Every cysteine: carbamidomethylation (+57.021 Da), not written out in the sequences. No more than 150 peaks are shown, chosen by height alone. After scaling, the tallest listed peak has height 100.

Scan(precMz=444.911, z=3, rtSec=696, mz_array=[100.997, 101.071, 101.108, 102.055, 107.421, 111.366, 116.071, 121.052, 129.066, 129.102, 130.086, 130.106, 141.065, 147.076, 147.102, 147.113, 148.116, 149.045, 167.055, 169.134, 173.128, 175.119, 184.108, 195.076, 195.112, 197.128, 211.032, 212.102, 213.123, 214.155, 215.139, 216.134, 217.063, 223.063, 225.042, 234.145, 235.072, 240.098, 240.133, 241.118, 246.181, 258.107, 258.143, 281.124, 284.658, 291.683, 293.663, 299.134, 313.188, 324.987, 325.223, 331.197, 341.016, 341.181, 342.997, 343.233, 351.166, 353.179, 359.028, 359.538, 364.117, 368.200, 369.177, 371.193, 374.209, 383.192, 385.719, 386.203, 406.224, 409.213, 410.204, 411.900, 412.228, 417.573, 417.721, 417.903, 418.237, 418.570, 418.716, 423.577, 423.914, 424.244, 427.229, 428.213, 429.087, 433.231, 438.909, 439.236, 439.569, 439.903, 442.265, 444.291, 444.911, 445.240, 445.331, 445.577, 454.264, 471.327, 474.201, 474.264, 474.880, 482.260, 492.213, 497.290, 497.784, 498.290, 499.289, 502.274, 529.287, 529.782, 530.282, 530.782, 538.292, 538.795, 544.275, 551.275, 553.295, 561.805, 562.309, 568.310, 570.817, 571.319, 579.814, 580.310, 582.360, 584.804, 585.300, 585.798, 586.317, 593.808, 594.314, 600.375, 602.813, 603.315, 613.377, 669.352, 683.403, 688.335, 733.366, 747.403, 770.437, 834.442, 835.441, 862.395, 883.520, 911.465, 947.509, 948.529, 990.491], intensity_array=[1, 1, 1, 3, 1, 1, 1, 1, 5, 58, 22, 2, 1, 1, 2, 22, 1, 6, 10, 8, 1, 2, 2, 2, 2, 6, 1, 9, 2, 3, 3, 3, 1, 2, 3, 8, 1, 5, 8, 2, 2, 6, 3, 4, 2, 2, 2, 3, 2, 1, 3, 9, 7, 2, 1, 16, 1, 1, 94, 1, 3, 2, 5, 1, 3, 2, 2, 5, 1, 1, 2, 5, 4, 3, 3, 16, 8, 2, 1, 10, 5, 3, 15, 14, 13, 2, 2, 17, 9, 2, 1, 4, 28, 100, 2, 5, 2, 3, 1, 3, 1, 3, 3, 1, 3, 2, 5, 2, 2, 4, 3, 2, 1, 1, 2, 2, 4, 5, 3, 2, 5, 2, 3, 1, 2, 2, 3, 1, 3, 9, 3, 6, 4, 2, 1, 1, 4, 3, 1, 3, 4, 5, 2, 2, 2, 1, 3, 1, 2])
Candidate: KEQLSM[+15.9949]EKPVK
Estimated probability: 0.99
Theoretical neutral mass: 1331.7119 Da
Explained intensity: 43%
Backbone bonds with an ion: 10 of 10
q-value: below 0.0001
Species: Marchantia polymorpha
Order taken from the database: none
Peaks accounted for:
m/z 147.11: y1
m/z 246.18: y2
m/z 343.23: y3
m/z 471.33: y4
m/z 600.38: y5
m/z 747.40: y6
m/z 374.21: y6(2+)
m/z 834.44: y7
m/z 417.72: y7(2+)
m/z 474.26: y8(2+)
m/z 538.29: y9(2+)
m/z 602.81: y10(2+)
m/z 258.14: b2
m/z 386.20: b3
m/z 499.29: b4
m/z 586.32: b5
m/z 293.66: b5(2+)
m/z 862.40: b7
m/z 990.49: b8
m/z 544.28: b9(2+)
m/z 593.81: b10(2+)
m/z 129.10: y1-H2O
m/z 130.09: y1-NH3
m/z 325.22: y3-H2O
m/z 582.36: y5-H2O
m/z 291.68: y5-H2O(2+)
m/z 683.40: y6-CH4SO
m/z 770.44: y7-CH4SO
m/z 409.21: y7-NH3(2+)
m/z 883.52: y8-CH4SO
m/z 442.27: y8-CH4SO(2+)
m/z 529.29: y9-H2O(2+)
m/z 529.78: y9-NH3(2+)
m/z 570.82: y10-CH4SO(2+)
m/z 240.13: b2-H2O
m/z 241.12: b2-NH3
m/z 369.18: b3-NH3
m/z 482.26: b4-NH3
m/z 568.31: b5-H2O
m/z 284.66: b5-H2O(2+)
m/z 669.35: b6-CH4SO
m/z 584.80: b10-H2O(2+)
m/z 585.30: b10-NH3(2+)
m/z 101.11: a1
m/z 423.58: prec-CH4SO(3+)
m/z 438.91: prec-H2O(3+)
m/z 439.24: prec-NH3(3+)
m/z 444.91: prec(3+)
m/z 353.18: internal EQL-H2O
m/z 364.12: internal SM[+15.9949]E
m/z 371.19: internal EQL
m/z 454.26: internal EKPV
m/z 492.21: internal SM[+15.9949]EK
m/z 101.07: Imm-Q
m/z 102.06: Imm-E
m/z 130.11: y1-H2O M+1
m/z 148.12: y1 M+1
m/z 423.91: prec-CH4SO(3+) M+1
m/z 439.57: prec-NH3(3+) M+1
m/z 439.90: prec-NH3(3+) M+2
m/z 530.28: y9-NH3(2+) M+1
m/z 530.78: y9-NH3(2+) M+2
m/z 538.80: y9(2+) M+1
m/z 571.32: y10-CH4SO(2+) M+1
m/z 585.80: b10-NH3(2+) M+1
m/z 594.31: b10(2+) M+1
m/z 603.32: y10(2+) M+1
m/z 835.44: y7 M+1

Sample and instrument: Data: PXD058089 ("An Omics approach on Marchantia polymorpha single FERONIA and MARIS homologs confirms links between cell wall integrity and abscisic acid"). The sample was prepared from Marchantia polymorpha. Experimental condition: run type: fraction series; material: thallus with rhizoids; pooled conditions: Tak-1, Tak-2, Mpfer-1, Mpmri-1; extract: strong cation exchange fractionation; fraction: SCX fraction 8. Protease for the digest: trypsin. Acquisition: HCD on Q Exactive Plus.